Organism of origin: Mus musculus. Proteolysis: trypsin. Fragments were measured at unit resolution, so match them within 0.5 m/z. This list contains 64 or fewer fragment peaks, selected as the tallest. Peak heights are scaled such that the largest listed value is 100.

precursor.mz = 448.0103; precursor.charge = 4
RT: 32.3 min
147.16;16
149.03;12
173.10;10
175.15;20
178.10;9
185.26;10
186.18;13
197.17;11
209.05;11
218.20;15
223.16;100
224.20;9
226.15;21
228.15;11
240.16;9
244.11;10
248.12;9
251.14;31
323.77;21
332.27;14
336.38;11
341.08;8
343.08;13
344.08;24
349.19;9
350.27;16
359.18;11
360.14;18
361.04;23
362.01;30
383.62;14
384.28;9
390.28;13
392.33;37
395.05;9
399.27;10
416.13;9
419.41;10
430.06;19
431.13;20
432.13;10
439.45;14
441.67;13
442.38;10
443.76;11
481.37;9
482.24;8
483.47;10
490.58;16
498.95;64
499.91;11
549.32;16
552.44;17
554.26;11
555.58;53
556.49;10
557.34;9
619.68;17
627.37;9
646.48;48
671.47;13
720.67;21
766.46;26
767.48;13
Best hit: HLVSDKLNVPVRQQR (99%)
Mods: none; Chemical formula: C77H133N27O22; Monoisotopic mass: 1788.0118 Da; Residues whose order the peaks leave open: H1-L2, S4-D5, N8-V9, P10-Q14
Labelled peaks: 175.15 y1, 392.33 y6^2, 498.95 y8^2, 555.58 y9^2, 619.68 y10^2, 720.67 y12^2, 251.14 b2, 350.27 b3, 766.46 y6-NH3, 332.27 b3-H2O, 223.16 a2, 552.44 b10^2 or b5, 767.48 y6-NH3+i